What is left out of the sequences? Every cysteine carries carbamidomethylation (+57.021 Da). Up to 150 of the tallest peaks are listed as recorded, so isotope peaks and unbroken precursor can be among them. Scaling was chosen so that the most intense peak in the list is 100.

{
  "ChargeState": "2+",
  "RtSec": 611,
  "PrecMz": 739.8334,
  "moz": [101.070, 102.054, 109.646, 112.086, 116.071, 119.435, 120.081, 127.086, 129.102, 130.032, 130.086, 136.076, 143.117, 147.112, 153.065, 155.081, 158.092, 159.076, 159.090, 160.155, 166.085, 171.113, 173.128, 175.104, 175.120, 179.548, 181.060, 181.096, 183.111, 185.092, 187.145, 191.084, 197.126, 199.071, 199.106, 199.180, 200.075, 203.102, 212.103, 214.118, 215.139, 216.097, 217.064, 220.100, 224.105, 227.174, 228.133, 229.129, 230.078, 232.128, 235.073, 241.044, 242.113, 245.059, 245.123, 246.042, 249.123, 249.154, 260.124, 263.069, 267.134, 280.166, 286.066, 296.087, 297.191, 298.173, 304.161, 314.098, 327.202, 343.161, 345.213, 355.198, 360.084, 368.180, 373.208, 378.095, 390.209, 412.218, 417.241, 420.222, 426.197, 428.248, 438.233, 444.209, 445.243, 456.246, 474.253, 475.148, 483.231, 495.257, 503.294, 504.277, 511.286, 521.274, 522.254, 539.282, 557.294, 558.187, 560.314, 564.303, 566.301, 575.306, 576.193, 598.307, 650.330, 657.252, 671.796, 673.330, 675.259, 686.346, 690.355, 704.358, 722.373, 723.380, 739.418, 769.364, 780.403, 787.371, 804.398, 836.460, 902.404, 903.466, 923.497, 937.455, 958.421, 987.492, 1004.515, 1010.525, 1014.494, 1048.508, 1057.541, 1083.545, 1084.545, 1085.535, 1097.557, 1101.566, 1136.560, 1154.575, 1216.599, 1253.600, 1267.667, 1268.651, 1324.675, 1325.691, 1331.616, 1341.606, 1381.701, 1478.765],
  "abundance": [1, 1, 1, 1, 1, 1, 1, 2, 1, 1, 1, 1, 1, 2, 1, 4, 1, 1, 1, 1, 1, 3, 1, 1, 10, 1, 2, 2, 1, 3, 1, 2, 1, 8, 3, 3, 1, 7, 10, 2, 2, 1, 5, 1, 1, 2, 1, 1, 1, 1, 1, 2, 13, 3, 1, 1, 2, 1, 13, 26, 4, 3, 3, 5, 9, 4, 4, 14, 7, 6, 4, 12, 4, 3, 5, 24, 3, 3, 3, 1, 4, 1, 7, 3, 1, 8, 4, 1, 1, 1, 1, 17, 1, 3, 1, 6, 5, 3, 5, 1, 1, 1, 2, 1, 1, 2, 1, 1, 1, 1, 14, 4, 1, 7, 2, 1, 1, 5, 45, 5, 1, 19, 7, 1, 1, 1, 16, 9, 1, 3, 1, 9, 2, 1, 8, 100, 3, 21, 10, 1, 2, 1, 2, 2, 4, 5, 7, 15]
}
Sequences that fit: {"M[Oxidation]DDPTVNWSIER": "near certain, 99%"}
Calculated mass: 1477.6507 Da
Cleavages seen: 11 of 11
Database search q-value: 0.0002
Observed mass: 1477.652 Da
Interpreted peaks:
mz,ion
102.054,E immonium
112.086,R-NH3 immonium
158.092,y1-NH3+
159.090,W immonium
171.113,int PT-CO
175.120,y1+
181.096,int PT-H2O
199.071,b2-CH4SO+
199.106,int PT
200.075,b2-CH4SO+ M+1
214.118,int VN
235.073,a2+
245.059,b2-H2O+
263.069,b2+
280.166,int PTV-H2O
298.173,int PTV
304.161,y2+
314.098,b3-CH4SO+
360.084,b3-H2O+
378.095,b3+
412.218,int PTVN
417.241,y3+
475.148,b4+
504.277,y4+
558.187,b5-H2O+
576.193,b5+
657.252,b6-H2O+
673.330,y5-NH3+
675.259,b6+
690.355,y5+
787.371,y6-NH3+
804.398,y6+
903.466,y7+
987.492,y8-NH3+
1004.515,y8+
1101.566,y9+
1216.599,y10+
1331.616,y11+

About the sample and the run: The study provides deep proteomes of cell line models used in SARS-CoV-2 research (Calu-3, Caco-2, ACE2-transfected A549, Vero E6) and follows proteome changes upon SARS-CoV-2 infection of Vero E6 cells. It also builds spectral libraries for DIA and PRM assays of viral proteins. Sample details: material: cells. Protease: trypsin. Measurements were performed with Orbitrap Fusion Lumos as the instrument.